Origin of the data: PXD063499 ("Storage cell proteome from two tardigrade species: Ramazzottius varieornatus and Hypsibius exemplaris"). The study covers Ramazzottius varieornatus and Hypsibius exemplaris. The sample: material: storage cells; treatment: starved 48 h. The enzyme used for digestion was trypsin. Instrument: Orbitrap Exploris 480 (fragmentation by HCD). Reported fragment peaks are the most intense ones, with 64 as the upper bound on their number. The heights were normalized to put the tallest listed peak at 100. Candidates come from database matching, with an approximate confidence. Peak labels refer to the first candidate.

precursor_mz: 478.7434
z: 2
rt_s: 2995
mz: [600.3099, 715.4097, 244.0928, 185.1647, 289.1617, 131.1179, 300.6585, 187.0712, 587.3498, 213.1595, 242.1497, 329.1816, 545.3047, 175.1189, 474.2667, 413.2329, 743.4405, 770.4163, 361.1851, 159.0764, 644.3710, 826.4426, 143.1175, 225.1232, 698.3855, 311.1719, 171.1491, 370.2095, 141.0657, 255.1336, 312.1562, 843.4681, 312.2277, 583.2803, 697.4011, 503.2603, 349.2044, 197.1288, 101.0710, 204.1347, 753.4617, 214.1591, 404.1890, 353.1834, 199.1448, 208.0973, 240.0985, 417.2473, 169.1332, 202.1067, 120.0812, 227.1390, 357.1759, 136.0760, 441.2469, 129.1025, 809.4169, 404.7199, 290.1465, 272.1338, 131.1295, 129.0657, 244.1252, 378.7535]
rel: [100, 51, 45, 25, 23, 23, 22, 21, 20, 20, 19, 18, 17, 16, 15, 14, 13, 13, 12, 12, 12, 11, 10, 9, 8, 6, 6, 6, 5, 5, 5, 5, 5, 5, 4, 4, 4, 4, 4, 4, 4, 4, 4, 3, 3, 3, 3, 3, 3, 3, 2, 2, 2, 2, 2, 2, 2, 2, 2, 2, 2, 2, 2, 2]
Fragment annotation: 159.0764 a2, 175.1189 y1, 187.0712 b2, 244.0928 b3, 272.1338 y2-NH3, 289.1617 y2, 300.6585 y5++, 312.1562 int PVD, 329.1816 a4, 357.1759 b4, 404.1890 y3, 503.2603 y4, 583.2803 y5-NH3, 600.3099 y5, 770.4163 y7
ID: GEGLPVDNR 99%
Modified residues: none
Calculated mass: 955.4723 Da
Precursor mass error: -0.1 ppm
Bonds covered: 7 of 8
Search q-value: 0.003
Source protein: Vitellogenin (RvY_01073-1, A0A1D1UL42)
Location: 941-949
Organism: Ramazzottius varieornatus
Stretches of unproven order: G1-E2